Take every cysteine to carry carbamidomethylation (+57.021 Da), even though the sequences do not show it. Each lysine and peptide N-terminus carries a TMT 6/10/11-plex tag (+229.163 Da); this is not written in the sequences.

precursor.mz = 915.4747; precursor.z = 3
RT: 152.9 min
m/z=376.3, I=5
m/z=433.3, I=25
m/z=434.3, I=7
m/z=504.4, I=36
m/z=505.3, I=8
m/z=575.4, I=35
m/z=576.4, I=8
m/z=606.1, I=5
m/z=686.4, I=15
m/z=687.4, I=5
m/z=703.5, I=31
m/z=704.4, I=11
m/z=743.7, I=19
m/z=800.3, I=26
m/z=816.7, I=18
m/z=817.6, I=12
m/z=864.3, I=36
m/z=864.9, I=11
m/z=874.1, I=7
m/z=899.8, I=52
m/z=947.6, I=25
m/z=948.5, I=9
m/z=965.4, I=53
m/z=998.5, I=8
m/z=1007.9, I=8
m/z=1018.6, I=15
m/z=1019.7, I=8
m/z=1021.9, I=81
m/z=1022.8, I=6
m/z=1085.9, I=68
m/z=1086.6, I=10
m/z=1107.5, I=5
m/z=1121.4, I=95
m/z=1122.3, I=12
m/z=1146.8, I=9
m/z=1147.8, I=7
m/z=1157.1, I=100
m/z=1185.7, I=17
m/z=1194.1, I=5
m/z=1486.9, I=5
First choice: ETHNAESPDFQLQAMIQAAGK
Estimated confidence: almost certain, 99%
Monoisotopic mass: 2743.4005 Da; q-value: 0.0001; Protein: Chromodomain-helicase-DNA-binding protein 7 (CHD7, Q9P2D1); Position in protein: 1271-1291; Residues the ladder does not order: T2-S7, P8-D9, F10-Q11
Fragment annotation: 376.3 [y1], 433.3 [y2], 434.3 [y2 isotope], 504.4 [y3], 505.3 [y3 isotope], 575.4 [y4], 576.4 [y4 isotope], 606.1 [b9++], 703.5 [y5], 704.4 [y5 isotope], 743.7 [b11++], 800.3 [b12++], 816.7 [y6], 817.6 [y6 isotope], 864.3 [b13++], 874.1 [y14++], 899.8 [b14++], 947.6 [y7], 948.5 [y7 isotope], 965.4 [b15++], 998.5 [b7], 1018.6 [y8], 1019.7 [y8 isotope], 1021.9 [b16++], 1085.9 [b17++], 1121.4 [b18++], 1146.8 [y9], 1147.8 [y9 isotope], 1157.1 [b19++], 1194.1 [y20++]

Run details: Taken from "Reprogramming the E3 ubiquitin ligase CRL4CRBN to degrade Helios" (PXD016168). Sample source (organism): Homo sapiens. Sample details: run type: fraction series; strain: Jurkat; material: cells; health: T-cell acute lymphoblastic leukemia cell line; time: 4 hours; tmt channels: vehicle (DMSO) x3, ALV1 1 µM, ALV2 1 µM; fraction: 10. The sample was digested using trypsin. Fragmentation: CID; instrument: Orbitrap Fusion Lumos. Fragment masses are of low resolution, good to about 0.5 m/z.